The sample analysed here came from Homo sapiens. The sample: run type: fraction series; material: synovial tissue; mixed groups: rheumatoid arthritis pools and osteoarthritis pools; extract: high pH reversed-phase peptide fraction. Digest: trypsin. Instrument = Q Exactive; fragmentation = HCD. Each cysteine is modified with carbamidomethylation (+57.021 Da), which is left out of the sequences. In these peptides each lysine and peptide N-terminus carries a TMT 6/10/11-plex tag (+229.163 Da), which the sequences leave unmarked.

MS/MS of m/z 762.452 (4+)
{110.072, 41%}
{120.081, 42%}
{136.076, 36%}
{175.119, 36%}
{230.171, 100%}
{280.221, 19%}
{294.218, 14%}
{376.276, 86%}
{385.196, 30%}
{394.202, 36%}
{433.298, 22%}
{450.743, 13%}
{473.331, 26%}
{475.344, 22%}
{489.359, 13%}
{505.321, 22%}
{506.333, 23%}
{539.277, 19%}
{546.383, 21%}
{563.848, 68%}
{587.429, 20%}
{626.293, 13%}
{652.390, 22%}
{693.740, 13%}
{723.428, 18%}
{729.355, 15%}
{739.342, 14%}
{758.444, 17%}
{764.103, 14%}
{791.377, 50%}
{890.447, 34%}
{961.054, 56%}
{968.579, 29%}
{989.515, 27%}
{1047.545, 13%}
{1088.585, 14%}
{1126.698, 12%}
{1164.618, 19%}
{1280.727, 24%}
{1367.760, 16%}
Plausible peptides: {"KPLVDDPGEKPSQPIEVLLER": 0.90}
Calculated monoisotopic mass: 3045.7683 Da; Intensity explained: 36%; Neutral mass: 3045.779 Da; Order not shown by the fragments: P2-D5, P7-K10, P11-Q13, P14-I15, E16-E20
Assignments:
{110.072, 41%} = ?
{120.081, 42%} = ?
{136.076, 36%} = ?
{175.119, 36%} = y1
{230.171, 100%} = whole tag
{280.221, 19%} = ?
{294.218, 14%} = b1^2
{376.276, 86%} = ?
{385.196, 30%} = ?
{394.202, 36%} = ?
{433.298, 22%} = ?
{450.743, 13%} = ?
{473.331, 26%} = ?
{475.344, 22%} = ?
{489.359, 13%} = ?
{505.321, 22%} = ?
{506.333, 23%} = b5^2
{539.277, 19%} = ?
{546.383, 21%} = ?
{563.848, 68%} = b6^2
{587.429, 20%} = b1
{626.293, 13%} = ?
{652.390, 22%} = ?
{693.740, 13%} = b13^3
{723.428, 18%} = ?
{729.355, 15%} = ?
{739.342, 14%} = ?
{758.444, 17%} = y6
{764.103, 14%} = ?
{791.377, 50%} = ?
{890.447, 34%} = ?
{961.054, 56%} = y15^2
{968.579, 29%} = y8
{989.515, 27%} = ?
{1047.545, 13%} = ?
{1088.585, 14%} = ?
{1126.698, 12%} = b6
{1164.618, 19%} = ?
{1280.727, 24%} = y11
{1367.760, 16%} = ?
Further peaks fit a co-eluting peptide: DGHFTLFAPTNEAFEK (3+), giving y1 376.276, y2 505.321, b3 539.277, y3 652.390, y4 723.428, b7 1047.545, y8 1164.618